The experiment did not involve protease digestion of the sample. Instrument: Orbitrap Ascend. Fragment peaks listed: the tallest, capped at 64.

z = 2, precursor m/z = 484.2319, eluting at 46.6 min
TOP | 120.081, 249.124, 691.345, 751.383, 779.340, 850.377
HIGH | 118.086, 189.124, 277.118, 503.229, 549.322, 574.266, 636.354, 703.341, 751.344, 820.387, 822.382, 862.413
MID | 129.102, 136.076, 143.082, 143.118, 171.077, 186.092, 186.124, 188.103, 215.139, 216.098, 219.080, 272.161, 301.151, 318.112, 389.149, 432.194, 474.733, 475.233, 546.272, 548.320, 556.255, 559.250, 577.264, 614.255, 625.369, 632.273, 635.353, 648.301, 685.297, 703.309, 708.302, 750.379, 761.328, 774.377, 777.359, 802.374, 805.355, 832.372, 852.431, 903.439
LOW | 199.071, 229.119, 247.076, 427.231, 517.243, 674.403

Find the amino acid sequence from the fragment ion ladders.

A neutral mass of 966.449 Da follows from the precursor at m/z 484.2319 with charge 2+.

y ions, from the C-terminus, starting at water plus a proton (19.018):
y1 118.086: +99.068 = V
y2 189.124: +71.038 = A
y ion 691.345: +502.221 = a gap that this step does not resolve
y ion 820.387: +129.042 = E
Subtracting the last y ion from MH+: 147.07 = F

b ions read from the N-terminal end; the starting point is a proton (1.007):
b2 277.118: +276.111 = perhaps E + F (order unknown)
b ion 577.264: +300.146 = a gap that this step does not resolve
b ion 708.302: +131.038 = M
b ion 779.340: +71.038 = A
b ion 850.377: +71.037 = A
Whole peptide (MH+, less water) minus the last b ion: 99.07 = V

Combined: FE<300.146>MAAV. These steps give only the mass of each gap.

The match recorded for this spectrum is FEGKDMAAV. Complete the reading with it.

Gap 300.146 -> GKD (300.143)
Total: 966.448 Da calculated, 966.449 Da from the precursor.

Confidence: confident
Peak assignments:
  118.086 y(1)
  120.081 immonium F
  143.082 internal AA
  186.124 internal GK
  189.124 y(2)
  219.080 internal DM-CO
  247.076 internal DM
  249.124 a(2)
  277.118 b(2)
  301.151 internal GKD
  318.112 internal DMA
  389.149 internal DMAA
  432.194 internal GKDM
  559.250 b(5)-H2O
  577.264 b(5)
  691.345 y(7)
  708.302 b(6)
  751.344 a(7)
  761.328 b(7)-H2O
  779.340 b(7)
  802.374 y(8)-H2O
  820.387 y(8)
  822.382 a(8)
  832.372 b(8)-H2O
  850.377 b(8)